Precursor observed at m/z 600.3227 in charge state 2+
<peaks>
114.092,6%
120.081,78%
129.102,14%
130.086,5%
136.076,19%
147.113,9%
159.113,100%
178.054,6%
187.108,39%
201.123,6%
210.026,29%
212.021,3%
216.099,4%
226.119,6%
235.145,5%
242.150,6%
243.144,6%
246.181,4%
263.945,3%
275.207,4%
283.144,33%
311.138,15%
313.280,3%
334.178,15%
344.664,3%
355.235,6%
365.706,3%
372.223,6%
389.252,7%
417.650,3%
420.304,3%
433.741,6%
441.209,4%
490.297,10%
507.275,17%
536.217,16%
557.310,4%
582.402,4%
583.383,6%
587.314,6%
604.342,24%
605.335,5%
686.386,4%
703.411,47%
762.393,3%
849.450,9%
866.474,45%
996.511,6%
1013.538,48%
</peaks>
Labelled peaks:
147.11 y1 +K
275.21 y2 +K
389.25 y3 +N
490.30 y4 +T
604.34 y5 +N
703.41 y6 +V
866.47 y7 +Y
433.74 y7²⁺
1013.54 y8 +F
507.28 y8²⁺
187.11 b2 +SV
334.18 b3 +F
129.10 y1-H2O
130.09 y1-NH3
372.22 y3-NH3
587.31 y5-NH3
686.39 y6-NH3
849.45 y7-NH3
996.51 y8-NH3
159.11 a2
216.10 internal NT
243.14 internal NK
283.14 internal FY-CO
311.14 internal FY
120.08 imm(F)
136.08 imm(Y)
Plausible peptides:
  SVFYVNTNKK (confidence 99%)
Calculated mass: 1198.6346 Da
Intensity explained: 81%
Backbone bonds with an ion: 8 of 9
Observed mass: 1198.631 Da
Residues whose order the peaks leave open: S1-V2

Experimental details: The protease used was trypsin. Instrument and fragmentation method: Q Exactive, HCD.